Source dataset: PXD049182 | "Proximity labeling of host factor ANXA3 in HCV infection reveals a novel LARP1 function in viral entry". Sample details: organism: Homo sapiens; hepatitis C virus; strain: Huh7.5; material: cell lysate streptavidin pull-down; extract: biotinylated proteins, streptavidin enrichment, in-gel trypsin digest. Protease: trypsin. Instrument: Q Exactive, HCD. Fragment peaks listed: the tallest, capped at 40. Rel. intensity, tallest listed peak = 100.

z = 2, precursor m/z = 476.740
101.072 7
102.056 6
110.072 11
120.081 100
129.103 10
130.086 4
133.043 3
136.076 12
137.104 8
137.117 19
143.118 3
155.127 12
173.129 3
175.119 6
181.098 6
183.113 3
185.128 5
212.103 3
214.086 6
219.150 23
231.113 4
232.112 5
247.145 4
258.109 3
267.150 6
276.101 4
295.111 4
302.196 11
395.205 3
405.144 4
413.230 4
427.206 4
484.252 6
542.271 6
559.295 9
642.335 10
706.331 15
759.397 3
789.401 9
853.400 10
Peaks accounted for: y1 +K[+8.0142] 155.127, y2 +F 302.196, y4 +QE 559.295, y5 +M[+15.9949] 706.331, y6 +F 853.400, y6^2+ 427.206, b2 +VF 247.145, y1-18 137.117, y3-18 413.230, y4-17 542.271, y5-64 642.335, y6-64 789.401, y6-64^2+ 395.205, a2 219.150, int. QE 258.109, int. M[+15.9949]Q 276.101, int. FM[+15.9949] 295.111, int. M[+15.9949]QE 405.144, imm. Q 101.072, imm. E 102.056, imm. F 120.081
Peptide call: VFM[+15.9949]QEFK[+8.0142]
Confidence in the match: confident
Formula: C38[13C]6H65N7[15N]2O12S; Calculated monoisotopic mass: 951.4615 Da; Bond coverage: 5 of 6; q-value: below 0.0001; Source protein: Actin-related protein 2/3 complex subunit 2 (ARPC2, O15144); Observed mass: 951.465 Da; Order not fixed by the main ion series: Q4-E5